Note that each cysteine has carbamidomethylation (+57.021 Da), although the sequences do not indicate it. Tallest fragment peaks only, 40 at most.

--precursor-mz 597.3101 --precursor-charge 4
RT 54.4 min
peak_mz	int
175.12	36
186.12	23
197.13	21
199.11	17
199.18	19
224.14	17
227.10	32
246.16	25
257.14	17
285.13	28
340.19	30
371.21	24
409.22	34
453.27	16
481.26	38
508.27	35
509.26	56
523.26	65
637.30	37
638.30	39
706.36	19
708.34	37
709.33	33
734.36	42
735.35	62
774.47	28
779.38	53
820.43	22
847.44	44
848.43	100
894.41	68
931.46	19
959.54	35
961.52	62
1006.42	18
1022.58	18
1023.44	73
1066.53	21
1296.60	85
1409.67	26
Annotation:
m/z 175.12: y1+
m/z 246.16: y2+
m/z 409.22: y3+
m/z 523.26: y4+
m/z 637.30: y5+
m/z 708.34: y6+
m/z 779.38: y7+
m/z 894.41: y8+
m/z 1023.44: y9+
m/z 1006.42: y9-NH3+
m/z 224.14: b2-H2O+
m/z 371.21: b3-H2O+
m/z 508.27: b4-H2O+
m/z 509.26: b4-NH3+
m/z 734.36: b6-H2O+
m/z 735.35: b6-NH3+
m/z 847.44: b7-H2O+
m/z 848.43: b7-NH3+
m/z 961.52: b8-NH3+
m/z 481.26: b8-NH3++
m/z 186.12: internal GK
m/z 199.11: internal PE-CO
m/z 227.10: internal PE
m/z 257.14: internal FH-CO
m/z 285.13: internal FH
m/z 340.19: internal PEL
m/z 453.27: internal PELL
Match: QLFHPELLISGKEDAANNYAR
P(correct): 90%
Mods: none; Calculated mass: 2385.2077 Da

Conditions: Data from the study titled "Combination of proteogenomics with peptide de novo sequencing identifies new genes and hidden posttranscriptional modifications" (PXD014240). The sample analysed here came from Sordaria macrospora. Conditions of this sample: strain: R19027 (wild type); genotype: wild type; genome: PRJNA391581; material: mycelium; time: 7 days; medium: BMM liquid medium; method: trypsin digestion, pH 8. The digesting enzyme was trypsin.